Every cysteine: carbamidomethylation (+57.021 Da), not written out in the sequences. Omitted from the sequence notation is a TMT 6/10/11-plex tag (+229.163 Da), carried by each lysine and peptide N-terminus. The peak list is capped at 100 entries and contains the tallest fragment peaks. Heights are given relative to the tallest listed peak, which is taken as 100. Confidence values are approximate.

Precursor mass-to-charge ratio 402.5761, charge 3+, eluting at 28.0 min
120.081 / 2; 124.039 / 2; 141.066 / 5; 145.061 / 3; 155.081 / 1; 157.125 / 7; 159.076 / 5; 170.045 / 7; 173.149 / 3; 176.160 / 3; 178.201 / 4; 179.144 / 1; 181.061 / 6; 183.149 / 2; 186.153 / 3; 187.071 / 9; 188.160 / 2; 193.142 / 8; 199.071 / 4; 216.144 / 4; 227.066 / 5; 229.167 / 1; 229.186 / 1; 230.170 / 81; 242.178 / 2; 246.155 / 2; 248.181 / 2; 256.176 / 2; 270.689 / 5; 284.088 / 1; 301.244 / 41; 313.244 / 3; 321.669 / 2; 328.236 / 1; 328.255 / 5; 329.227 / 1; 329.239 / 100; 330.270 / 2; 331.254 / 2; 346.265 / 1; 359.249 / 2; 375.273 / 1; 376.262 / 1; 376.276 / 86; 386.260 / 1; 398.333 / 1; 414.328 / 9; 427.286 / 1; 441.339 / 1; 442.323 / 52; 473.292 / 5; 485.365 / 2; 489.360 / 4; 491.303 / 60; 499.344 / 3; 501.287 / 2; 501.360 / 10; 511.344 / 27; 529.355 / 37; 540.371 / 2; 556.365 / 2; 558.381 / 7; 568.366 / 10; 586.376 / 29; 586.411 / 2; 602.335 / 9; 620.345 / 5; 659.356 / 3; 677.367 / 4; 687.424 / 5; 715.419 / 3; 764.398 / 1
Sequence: VLSGEDK
Probability correct: 99%
Modifications: only the fixed ones
Intensity explained: 83%
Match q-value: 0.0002
Measured neutral mass: 1204.706 Da
Residues whose order the peaks leave open: none
Identified fragments: 376.276 = y(1), 491.303 = y(2), 246.155 = y(2)++, 620.345 = y(3), 677.367 = y(4), 764.398 = y(5), 329.239 = b(1), 442.323 = b(2), 529.355 = b(3), 586.376 = b(4), 715.419 = b(5), 359.249 = y(1)-NH3, 473.292 = y(2)-H2O, 602.335 = y(3)-H2O, 659.356 = y(4)-H2O, 511.344 = b(3)-H2O, 568.366 = b(4)-H2O, 301.244 = a(1), 414.328 = a(2), 501.360 = a(3), 558.381 = a(4), 687.424 = a(5), 145.061 = internal-SG, 159.076 = internal-GE-CO, 187.071 = internal-GE, 230.170 = intact tag

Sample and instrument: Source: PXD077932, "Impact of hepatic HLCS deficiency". Species sampled: Mus musculus. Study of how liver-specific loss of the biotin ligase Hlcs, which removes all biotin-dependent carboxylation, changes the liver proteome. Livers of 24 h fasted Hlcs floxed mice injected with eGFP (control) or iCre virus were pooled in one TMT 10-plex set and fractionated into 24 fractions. Sample details: run type: fraction series; material: liver; genotype: Hlcs floxed; time: 24 h fasted; tmt mix: eGFP-injected control and iCre-injected Hlcs liver knockout; fraction: 2. The protein sample was treated with trypsin for digestion. Mass spectrometer: Orbitrap Fusion Lumos. Fragmentation method: HCD.